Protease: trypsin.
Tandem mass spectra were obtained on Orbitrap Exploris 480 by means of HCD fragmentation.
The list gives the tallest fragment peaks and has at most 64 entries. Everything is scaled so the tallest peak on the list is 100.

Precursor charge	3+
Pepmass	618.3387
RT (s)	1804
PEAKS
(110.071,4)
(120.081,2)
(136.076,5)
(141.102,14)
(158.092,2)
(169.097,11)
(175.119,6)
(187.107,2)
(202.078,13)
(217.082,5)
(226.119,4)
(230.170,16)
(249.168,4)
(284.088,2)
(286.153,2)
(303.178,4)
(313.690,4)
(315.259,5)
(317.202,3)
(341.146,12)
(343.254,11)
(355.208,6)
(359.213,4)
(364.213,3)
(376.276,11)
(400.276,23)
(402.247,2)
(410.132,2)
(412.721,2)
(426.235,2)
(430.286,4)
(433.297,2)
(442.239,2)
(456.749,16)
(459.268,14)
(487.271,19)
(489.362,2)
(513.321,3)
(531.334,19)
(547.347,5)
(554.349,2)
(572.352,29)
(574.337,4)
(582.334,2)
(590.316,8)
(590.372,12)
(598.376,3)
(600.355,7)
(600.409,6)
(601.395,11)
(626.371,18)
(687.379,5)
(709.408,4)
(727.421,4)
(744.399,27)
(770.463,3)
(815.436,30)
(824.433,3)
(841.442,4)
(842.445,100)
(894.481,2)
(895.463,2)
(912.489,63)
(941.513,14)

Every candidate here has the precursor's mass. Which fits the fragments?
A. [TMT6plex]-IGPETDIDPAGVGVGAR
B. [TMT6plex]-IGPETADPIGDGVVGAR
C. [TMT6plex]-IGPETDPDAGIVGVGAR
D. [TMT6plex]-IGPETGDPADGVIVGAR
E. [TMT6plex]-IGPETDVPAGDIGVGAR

E

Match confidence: 99%
Peak assignments: b6 = 842.445 | y10 = 912.489 | y9 = 815.436 | y6 = 572.352 | y8 = 744.399 | b2 = 400.276 | b4 = 626.371 | y10 2+ = 456.749 | whole tag = 230.170 | y5 = 459.268 | b7 = 941.513 | int PA-CO = 141.102 | int PAGD = 341.146 | b1 = 343.254 | int PA = 169.097 | y1 = 175.119 | int TD = 217.082 | y7 = 687.379 | a1 = 315.259 | int PAG = 226.119 | b5 = 727.421 | y3 = 303.178 | b5-H2O = 709.408 | b6-H2O = 824.433 | a4 = 598.376 | y10-NH3 = 895.463 | y3-NH3 = 286.153 | y4 = 402.247 | y10-H2O = 894.481 | y1-NH3 = 158.092 | y5-NH3 = 442.239